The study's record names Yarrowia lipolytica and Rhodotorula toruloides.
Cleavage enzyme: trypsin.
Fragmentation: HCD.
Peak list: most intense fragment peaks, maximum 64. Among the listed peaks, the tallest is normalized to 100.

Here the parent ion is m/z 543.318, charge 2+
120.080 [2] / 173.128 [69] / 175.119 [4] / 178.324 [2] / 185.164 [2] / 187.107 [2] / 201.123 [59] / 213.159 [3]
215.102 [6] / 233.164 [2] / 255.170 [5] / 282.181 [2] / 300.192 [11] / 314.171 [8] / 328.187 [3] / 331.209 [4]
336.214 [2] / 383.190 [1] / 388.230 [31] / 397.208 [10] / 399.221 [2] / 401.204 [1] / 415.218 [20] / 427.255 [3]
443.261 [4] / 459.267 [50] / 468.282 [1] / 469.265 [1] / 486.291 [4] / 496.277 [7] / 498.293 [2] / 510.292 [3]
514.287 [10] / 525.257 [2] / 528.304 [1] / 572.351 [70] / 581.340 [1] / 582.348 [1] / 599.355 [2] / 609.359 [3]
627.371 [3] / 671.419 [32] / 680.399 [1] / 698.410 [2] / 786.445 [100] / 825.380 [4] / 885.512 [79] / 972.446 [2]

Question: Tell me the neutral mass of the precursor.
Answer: Taking the proton mass 1.00728 off the m/z and then multiplying by 2 gives 1084.621 Da.

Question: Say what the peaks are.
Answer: y1 +R at 175.119, y3 +GV at 331.209, y4 +G at 388.230, y5 +A at 459.267, y6 +L at 572.351, y7 +V at 671.419, y7^2 at 336.214, y8 +D at 786.445, y9 +V at 885.512, y9^2 at 443.261, b2 +SL at 201.123, b3 +V at 300.192, b4 +D at 415.218, b5 +V at 514.287, b6 +L at 627.371, b7 +A at 698.410, b3-H2O at 282.181, b4-H2O at 397.208, b5-H2O at 496.277, b6-H2O at 609.359, b7-H2O at 680.399, a2 at 173.128, a5 at 486.291, LV-CO internal at 185.164, VD-CO internal at 187.107, LV internal at 213.159, VD internal at 215.102, VDV internal at 314.171, LVD internal at 328.187, DVLA internal at 399.221, LVDV internal at 427.255

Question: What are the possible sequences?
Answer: SLVDVLAGGVR
Probability: 99%